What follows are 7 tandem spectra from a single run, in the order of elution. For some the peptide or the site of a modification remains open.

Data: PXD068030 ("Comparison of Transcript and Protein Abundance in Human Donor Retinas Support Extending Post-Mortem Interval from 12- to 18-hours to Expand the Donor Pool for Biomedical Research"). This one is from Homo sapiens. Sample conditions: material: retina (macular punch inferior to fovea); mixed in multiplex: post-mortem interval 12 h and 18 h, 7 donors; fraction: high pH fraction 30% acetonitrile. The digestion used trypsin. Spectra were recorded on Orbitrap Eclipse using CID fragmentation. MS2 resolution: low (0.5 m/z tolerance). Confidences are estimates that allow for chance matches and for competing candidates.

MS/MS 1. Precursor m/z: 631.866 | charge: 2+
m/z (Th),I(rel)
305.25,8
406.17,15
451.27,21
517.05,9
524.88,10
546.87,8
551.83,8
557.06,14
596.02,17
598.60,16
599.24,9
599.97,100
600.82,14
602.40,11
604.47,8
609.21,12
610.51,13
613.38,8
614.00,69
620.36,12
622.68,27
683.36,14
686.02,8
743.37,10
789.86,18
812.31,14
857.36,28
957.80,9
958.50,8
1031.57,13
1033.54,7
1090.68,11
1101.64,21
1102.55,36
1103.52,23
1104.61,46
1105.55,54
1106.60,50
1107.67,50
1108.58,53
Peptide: not identified

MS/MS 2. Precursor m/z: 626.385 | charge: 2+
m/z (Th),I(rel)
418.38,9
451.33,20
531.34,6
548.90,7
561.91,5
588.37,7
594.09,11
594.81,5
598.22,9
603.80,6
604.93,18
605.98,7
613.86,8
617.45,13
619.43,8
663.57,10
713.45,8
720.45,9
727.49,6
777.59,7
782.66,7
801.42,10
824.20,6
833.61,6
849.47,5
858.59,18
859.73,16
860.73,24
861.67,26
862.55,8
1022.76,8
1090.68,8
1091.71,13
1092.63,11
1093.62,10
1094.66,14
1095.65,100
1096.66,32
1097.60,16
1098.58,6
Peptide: no peptide assigned

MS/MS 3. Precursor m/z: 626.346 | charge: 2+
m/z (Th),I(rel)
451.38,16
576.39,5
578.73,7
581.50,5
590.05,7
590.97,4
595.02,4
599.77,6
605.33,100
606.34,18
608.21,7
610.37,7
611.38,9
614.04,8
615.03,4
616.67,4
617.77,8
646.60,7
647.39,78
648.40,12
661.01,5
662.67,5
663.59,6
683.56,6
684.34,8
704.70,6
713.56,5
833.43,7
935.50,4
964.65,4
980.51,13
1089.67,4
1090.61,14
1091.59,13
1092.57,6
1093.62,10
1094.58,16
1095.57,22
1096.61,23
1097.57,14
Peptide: no peptide assigned

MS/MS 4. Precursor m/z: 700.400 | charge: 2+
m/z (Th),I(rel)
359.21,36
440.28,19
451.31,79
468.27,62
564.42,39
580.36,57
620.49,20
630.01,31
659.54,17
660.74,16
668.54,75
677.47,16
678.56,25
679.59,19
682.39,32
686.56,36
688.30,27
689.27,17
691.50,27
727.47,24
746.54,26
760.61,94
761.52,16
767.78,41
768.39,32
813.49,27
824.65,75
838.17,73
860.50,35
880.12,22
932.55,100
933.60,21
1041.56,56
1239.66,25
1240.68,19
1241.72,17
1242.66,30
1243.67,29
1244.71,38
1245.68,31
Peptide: [+304.2071]-YPTFIDALR
Posterior probability: 35%
Peak assignments:
359.21: y3
440.28: a1
468.27: b1
691.50: precursor-H2O++
813.49: b4
932.55: y8
933.60: y8 isotope
1041.56: b6

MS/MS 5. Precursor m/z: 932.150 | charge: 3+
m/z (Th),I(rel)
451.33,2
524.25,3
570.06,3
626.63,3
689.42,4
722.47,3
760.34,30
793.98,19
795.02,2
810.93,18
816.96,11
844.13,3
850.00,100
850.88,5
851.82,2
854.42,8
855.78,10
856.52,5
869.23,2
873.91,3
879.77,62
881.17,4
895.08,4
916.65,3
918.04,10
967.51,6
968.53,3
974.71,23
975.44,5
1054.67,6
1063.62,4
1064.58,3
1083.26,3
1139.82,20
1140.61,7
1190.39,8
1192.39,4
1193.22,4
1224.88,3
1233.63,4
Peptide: unassigned

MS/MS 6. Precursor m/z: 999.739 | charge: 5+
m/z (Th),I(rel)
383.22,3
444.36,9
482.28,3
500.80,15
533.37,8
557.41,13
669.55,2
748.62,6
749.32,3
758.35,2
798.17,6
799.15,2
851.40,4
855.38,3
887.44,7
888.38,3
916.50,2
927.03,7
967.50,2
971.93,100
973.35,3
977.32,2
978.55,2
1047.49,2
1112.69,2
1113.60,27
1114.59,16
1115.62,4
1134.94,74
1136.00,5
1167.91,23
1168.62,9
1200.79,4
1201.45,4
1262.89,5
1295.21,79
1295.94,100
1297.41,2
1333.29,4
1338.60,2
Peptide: [+304.2071]-LDPQELLPWVVPNNQGIAQEEALHLIDEMDLNGDK[+304.2071]K[+304.2071]
Posterior probability: 60%
Lower-ranked matches: [+304.2071]-NYSEGLTMHTHIVSTSNFSETSAFMPVLK[+304.2071]VVLTQANK[+304.2071] - 10%
Peak assignments for the first candidate:
444.36: b5++
500.80: b6++
533.37: b2
557.41: b7++
758.35: b4
887.44: b5
888.38: b5 isotope
1113.60: b7
1114.59: b7 isotope

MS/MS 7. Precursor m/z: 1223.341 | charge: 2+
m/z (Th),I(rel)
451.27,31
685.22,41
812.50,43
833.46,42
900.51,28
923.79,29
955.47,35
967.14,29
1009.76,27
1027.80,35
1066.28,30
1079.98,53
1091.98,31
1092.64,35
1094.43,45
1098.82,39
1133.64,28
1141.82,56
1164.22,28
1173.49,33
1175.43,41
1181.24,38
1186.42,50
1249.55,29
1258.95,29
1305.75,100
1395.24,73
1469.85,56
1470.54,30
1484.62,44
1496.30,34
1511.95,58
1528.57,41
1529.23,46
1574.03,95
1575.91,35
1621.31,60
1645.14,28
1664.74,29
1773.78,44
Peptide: no peptide assigned